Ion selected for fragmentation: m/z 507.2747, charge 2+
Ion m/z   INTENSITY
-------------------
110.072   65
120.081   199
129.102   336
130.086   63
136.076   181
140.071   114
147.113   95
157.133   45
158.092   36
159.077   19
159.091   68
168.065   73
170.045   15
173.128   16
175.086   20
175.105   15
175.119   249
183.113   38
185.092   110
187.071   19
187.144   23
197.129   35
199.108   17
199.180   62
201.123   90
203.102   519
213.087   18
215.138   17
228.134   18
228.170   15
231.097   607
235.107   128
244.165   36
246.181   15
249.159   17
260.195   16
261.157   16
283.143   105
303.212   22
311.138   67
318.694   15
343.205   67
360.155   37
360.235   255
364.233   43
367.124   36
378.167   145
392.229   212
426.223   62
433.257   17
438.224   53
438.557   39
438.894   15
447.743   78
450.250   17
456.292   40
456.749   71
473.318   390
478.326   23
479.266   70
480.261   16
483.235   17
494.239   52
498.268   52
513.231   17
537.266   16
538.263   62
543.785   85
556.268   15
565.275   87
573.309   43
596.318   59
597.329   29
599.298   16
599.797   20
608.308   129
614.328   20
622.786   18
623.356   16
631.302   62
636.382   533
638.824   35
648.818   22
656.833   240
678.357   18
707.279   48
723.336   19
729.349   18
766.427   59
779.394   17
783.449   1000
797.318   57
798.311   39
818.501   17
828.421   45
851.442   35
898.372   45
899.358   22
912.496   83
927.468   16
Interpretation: TEFYLGKR
Probability correct: 99%
Mods: none; Chemical formula: C47H72N12O13; Error: +0.7 ppm; Intensity explained: 59%; Bonds covered: 7 of 7; Protein's organism: Homo sapiens; Measured neutral mass: 1012.535 Da; Order not fixed by the main ion series: none
Fragment annotation:
120.081 → Imm-F
136.076 → Imm-Y
158.092 → y1-NH3
175.119 → y1
203.102 → a2
213.087 → b2-H2O
231.097 → b2
283.143 → internal-FY-CO
303.212 → y2
311.138 → internal-FY
318.694 → y5++
343.205 → y3-NH3
360.155 → b3-H2O
360.235 → y3
378.167 → b3
392.229 → y6++
447.743 → y7-H2O++
456.292 → y4-NH3
456.749 → y7++
473.318 → y4
498.268 → precursor-H2O++
636.382 → y5
766.427 → y6-NH3
783.449 → y6
912.496 → y7

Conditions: Taxonomy: Homo sapiens. The peptide ions were fragmented by HCD.